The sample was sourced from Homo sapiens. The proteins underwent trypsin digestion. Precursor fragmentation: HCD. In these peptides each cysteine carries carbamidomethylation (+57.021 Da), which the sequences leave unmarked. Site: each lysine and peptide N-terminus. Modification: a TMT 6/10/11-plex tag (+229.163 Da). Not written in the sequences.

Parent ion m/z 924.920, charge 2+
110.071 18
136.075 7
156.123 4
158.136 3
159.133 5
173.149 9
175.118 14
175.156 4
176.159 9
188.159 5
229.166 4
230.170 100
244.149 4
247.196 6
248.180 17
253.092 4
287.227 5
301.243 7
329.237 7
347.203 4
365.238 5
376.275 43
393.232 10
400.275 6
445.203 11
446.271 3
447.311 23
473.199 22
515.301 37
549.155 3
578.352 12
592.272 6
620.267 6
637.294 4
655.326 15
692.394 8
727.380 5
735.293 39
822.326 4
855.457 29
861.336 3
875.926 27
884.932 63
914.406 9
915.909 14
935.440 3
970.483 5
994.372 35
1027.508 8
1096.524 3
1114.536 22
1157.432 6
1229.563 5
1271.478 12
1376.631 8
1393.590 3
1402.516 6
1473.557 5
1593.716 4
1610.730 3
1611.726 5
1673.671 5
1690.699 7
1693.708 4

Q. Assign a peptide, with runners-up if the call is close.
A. Y(+79.97)FDSGDYNMAK [near certain]

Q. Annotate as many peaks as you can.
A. 230.170 tag ion, 376.275 y1, 735.293 b3, 994.372 b6, 855.457 y5, 875.926 precursor-H3PO4^2, 447.311 y2, 1114.536 y8, 473.199 b1, 915.909 precursor-H2O^2, 578.352 y3, 1271.478 b8, 445.203 a1, 692.394 y4, 1027.508 y7, 1376.631 y10, 136.075 imm Y, 620.267 b2, 1402.516 b9, 1157.432 b7, 592.272 a2, 1473.557 b10, 1229.563 y9, 970.483 y6, 822.326 b4, 861.336 b5-H2O, 1096.524 y8-H2O

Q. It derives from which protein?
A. Alpha-endosulfine (ENSA, O43768), residues 64 to 74; the same sequence is also encoded elsewhere (other genes: 1).